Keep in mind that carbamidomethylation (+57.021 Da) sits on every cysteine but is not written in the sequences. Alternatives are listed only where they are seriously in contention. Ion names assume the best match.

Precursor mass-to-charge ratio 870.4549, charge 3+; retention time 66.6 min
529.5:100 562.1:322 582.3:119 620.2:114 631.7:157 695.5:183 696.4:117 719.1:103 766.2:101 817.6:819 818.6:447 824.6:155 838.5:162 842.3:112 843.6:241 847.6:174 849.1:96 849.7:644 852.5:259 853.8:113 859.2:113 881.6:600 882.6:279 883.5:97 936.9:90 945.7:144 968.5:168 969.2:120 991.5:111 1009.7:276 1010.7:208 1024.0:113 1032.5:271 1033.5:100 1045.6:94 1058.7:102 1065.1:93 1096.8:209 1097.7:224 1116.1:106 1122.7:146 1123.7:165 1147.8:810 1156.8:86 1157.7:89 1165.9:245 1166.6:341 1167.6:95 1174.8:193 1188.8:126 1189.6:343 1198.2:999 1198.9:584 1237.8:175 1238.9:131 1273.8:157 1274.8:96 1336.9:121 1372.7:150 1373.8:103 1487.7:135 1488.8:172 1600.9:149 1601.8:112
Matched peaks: 582.3 is y4, 695.5 is y5 +L, 824.6 is y6 +E, 881.6 is y7 +G, 1009.7 is y8 +K, 1122.7 is y9 +L, 562.1 is y9++, 1237.8 is y10 +D, 1336.9 is y11 +V, 847.6 is y14++ +EEV, 1096.8 is y18++, 1045.6 is b9, 1174.8 is b10 +E, 1273.8 is b11 +V, 1372.7 is b12 +V, 1487.7 is b13 +D, 1600.9 is b14 +L, 1157.7 is b10-NH3, 882.6 is y7 isotope, 1010.7 is y8 isotope, 1238.9 is y10 isotope, 1274.8 is b11 isotope, 1373.8 is b12 isotope, 1601.8 is b14 isotope
Plausible peptides:
#1 SKTTEQLQEEVVDLKGELFM[Oxidation]LR (99%)
Modified residues: oxidation on M20
Formula: C113H189N29O39S
Matched intensity: 32%
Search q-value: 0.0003
Precursor neutral mass: 2608.343 Da
Residues whose order the peaks leave open: S1-T4, E5-Q8, F19-R22

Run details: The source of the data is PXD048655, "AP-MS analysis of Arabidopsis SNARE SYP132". Material from Arabidopsis thaliana was analysed. Recorded for this sample: material: plasma membrane fraction, GFP-trap co-immunoprecipitate. Protein digestion was performed with trypsin. Which instrument and fragmentation? LTQ Orbitrap Elite and CID. Fragment masses are of low resolution, good to about 0.5 m/z.